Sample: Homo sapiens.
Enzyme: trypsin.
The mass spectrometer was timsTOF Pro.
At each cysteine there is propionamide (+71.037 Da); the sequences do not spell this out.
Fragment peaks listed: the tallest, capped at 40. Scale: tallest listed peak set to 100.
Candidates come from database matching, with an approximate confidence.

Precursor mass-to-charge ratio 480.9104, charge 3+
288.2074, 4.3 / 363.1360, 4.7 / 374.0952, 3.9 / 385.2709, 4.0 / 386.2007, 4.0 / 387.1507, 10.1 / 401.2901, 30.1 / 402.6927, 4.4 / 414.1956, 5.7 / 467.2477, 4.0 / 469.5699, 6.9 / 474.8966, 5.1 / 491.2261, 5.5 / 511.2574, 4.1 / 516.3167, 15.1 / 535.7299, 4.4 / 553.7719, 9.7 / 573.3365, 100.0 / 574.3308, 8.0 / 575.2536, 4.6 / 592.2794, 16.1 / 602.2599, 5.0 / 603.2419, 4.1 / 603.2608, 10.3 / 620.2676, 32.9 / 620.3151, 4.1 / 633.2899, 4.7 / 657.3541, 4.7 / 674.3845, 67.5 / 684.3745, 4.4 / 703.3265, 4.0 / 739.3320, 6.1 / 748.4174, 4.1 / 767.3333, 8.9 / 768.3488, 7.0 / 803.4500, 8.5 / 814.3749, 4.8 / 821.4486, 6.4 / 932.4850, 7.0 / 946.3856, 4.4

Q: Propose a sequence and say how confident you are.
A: KTSCEFTGDILR
Probability: 99%

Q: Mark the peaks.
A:
288.21	y2
363.14	internal TSC
401.29	y3
491.23	b4
516.32	y4
553.77	y9-H2O++
573.34	y5
592.28	a5
602.26	b5-H2O
603.24	b5-NH3
620.27	b5
657.35	y6-NH3
674.38	y6
767.33	b6
803.45	y7-H2O
821.45	y7
932.49	y8-H2O

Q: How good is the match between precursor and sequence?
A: Compared with the calculated m/z (480.9099), the error amounts to +1.0 ppm.

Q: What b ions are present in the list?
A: b4, b5 and b6.